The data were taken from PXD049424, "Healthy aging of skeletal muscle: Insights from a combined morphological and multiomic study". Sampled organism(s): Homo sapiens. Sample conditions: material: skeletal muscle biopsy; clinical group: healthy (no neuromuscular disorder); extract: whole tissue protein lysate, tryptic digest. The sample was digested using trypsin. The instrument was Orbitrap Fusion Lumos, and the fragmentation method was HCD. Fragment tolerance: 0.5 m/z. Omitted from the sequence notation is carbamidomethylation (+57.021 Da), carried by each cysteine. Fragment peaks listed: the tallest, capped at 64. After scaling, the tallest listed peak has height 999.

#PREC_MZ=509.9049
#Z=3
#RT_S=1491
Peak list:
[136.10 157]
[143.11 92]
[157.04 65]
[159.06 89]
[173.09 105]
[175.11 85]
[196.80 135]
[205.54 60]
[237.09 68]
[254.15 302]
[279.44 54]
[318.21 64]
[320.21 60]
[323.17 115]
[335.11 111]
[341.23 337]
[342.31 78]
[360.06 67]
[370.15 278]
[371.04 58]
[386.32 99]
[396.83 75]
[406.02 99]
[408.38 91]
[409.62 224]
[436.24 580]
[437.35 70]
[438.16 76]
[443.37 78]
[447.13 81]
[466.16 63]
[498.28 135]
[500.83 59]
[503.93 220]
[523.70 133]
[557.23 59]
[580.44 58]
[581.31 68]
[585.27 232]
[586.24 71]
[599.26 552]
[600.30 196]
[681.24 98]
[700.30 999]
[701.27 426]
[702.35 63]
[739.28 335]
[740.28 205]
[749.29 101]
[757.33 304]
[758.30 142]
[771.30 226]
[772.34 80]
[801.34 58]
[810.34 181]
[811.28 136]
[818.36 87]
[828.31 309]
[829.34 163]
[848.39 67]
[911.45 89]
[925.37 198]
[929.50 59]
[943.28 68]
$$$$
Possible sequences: {"RPSPFDAGTYTCR": 0.99}
Matched intensity: 69% | Protein: Myosin-binding protein C, fast-type (MYBPC2, Q14324) | Species: Homo sapiens | Observed mass: 1526.693 Da
Interpreted peaks: 136.10 = Y immonium; 157.04 = y1-H2O; 175.11 = y1; 237.09 = b2-NH3; 254.15 = b2; 323.17 = b3-H2O; 335.11 = y2; 341.23 = b3; 370.15 = y6-H2O(2+); 386.32 = b7(2+); 436.24 = y3; 437.35 = y3 isotope; 438.16 = b4; 503.93 = precursor-H2O(3+); 581.31 = y4-H2O; 585.27 = b5; 586.24 = b5 isotope; 599.26 = y4; 600.30 = y4 isotope; 700.30 = y5; 701.27 = y5 isotope; 757.33 = y6; 758.30 = y6 isotope; 771.30 = b7; 772.34 = b7 isotope; 810.34 = b8-H2O or y7-H2O; 828.31 = y7; 829.34 = y7 isotope; 911.45 = b9-H2O; 925.37 = y8-H2O; 929.50 = b9; 943.28 = y8